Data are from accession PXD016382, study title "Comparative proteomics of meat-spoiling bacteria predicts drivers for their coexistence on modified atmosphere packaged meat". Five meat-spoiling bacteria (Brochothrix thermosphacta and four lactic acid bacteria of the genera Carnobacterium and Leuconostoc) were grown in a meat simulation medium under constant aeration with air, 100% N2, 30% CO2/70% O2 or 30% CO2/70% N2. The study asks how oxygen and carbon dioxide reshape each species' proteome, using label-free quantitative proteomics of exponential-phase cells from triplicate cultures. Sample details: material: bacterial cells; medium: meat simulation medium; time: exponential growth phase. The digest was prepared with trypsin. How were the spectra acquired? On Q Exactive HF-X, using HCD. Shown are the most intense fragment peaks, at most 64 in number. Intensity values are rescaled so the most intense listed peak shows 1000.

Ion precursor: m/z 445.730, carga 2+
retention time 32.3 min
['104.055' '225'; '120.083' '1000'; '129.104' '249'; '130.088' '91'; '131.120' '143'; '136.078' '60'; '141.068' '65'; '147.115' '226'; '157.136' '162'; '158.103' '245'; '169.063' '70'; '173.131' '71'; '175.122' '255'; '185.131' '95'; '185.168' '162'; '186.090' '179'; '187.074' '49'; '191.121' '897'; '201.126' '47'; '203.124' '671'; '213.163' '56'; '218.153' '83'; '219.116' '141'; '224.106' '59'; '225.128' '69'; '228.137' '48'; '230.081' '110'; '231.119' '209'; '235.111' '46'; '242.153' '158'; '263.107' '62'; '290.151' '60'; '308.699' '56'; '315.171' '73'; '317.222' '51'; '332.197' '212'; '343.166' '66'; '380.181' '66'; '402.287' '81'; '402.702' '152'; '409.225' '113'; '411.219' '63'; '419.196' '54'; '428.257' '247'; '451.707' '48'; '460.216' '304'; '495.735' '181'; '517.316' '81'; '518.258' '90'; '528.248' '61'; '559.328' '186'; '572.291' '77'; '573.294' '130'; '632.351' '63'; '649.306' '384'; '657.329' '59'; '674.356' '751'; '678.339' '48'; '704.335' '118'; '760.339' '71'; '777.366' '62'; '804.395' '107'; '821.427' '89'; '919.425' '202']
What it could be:
1. LQMVEDR 0.90
Chemical formula: C36H63N11O13S; Monoisotopic mass: 889.4328 Da; Matched intensity: 13%; Bond coverage: 5 of 6; Source protein: Peptide chain release factor 1 (prfA, A0A1D2KDG6); Organism: Brochothrix thermosphacta; Precursor neutral mass: 889.445 Da
Peak annotations:
['104.055' '225' (M immonium); '120.083' '1000' (n/a); '129.104' '249' (n/a); '130.088' '91' (n/a); '131.120' '143' (n/a); '136.078' '60' (n/a); '141.068' '65' (n/a); '147.115' '226' (n/a); '157.136' '162' (n/a); '158.103' '245' (n/a); '169.063' '70' (n/a); '173.131' '71' (n/a); '175.122' '255' (y1); '185.131' '95' (n/a); '185.168' '162' (n/a); '186.090' '179' (n/a); '187.074' '49' (n/a); '191.121' '897' (n/a); '201.126' '47' (n/a); '203.124' '671' (n/a); '213.163' '56' (n/a); '218.153' '83' (n/a); '219.116' '141' (n/a); '224.106' '59' (n/a); '225.128' '69' (b2-NH3); '228.137' '48' (n/a); '230.081' '110' (n/a); '231.119' '209' (n/a); '235.111' '46' (n/a); '242.153' '158' (b2); '263.107' '62' (n/a); '290.151' '60' (y2); '308.699' '56' (n/a); '315.171' '73' (n/a); '317.222' '51' (n/a); '332.197' '212' (n/a); '343.166' '66' (n/a); '380.181' '66' (y6-H2O 2+); '402.287' '81' (n/a); '402.702' '152' (n/a); '409.225' '113' (n/a); '411.219' '63' (n/a); '419.196' '54' (y3); '428.257' '247' (n/a); '451.707' '48' (n/a); '460.216' '304' (n/a); '495.735' '181' (n/a); '517.316' '81' (n/a); '518.258' '90' (n/a); '528.248' '61' (n/a); '559.328' '186' (n/a); '572.291' '77' (n/a); '573.294' '130' (n/a); '632.351' '63' (n/a); '649.306' '384' (y5); '657.329' '59' (n/a); '674.356' '751' (n/a); '678.339' '48' (n/a); '704.335' '118' (n/a); '760.339' '71' (y6-NH3); '777.366' '62' (y6); '804.395' '107' (n/a); '821.427' '89' (n/a); '919.425' '202' (n/a)]